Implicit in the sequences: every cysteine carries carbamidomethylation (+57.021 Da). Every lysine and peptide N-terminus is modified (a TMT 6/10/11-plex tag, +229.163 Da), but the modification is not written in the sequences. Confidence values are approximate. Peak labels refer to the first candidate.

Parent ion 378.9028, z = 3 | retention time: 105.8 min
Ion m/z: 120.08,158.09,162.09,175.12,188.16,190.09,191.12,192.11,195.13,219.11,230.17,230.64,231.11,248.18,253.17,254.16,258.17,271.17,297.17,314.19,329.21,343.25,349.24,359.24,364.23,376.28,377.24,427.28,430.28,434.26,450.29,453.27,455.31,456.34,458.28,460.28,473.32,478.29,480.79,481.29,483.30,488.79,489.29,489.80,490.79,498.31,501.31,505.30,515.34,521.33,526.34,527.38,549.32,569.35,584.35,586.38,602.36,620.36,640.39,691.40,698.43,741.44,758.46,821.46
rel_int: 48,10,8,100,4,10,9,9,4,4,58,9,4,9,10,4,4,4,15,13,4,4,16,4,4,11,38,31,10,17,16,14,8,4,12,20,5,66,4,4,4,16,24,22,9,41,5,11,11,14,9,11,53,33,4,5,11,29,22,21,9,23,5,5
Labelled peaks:
120.08: immonium F
158.09: y1-NH3
175.12: y1
230.17: whole tag
258.17: y4++
314.19: y2-NH3
329.21: y6++
349.24: a1
377.24: b1
427.28: y3-NH3
450.29: a2
460.28: b2-H2O
478.29: b2
480.79: b7++
498.31: y4-NH3
515.34: y4
521.33: a3
549.32: b3
569.35: y5-NH3
586.38: y5
620.36: b4
640.39: y6-NH3
691.40: b5
741.44: y7-NH3
758.46: y7
Possible identities:
1) FTAAALRR (0.99)
Elemental formula: C48[13C]4H88N15[15N]O12
Precursor error: -0.6 ppm
Intensity explained: 67%
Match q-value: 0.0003
Source protein: N-acetyllactosaminide beta-1,3-N-acetylglucosaminyltransferase 3 (B3GNT3, Q9Y2A9)
Species: Homo sapiens
Order taken from the database: L6-R7

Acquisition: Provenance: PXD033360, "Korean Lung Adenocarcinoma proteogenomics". The sample originates from Homo sapiens. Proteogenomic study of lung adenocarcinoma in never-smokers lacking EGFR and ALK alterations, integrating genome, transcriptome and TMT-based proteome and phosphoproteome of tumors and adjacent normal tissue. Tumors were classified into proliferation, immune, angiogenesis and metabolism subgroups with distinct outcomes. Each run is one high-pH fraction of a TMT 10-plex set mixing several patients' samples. Sample details: material: lung tissue; clinical group: never-smoker lung adenocarcinoma without EGFR or ALK alteration; extract: tryptic peptides, high-pH reversed-phase fraction, global proteome; fraction: 18. The proteins were cleaved with trypsin. These are HCD spectra acquired on Q Exactive.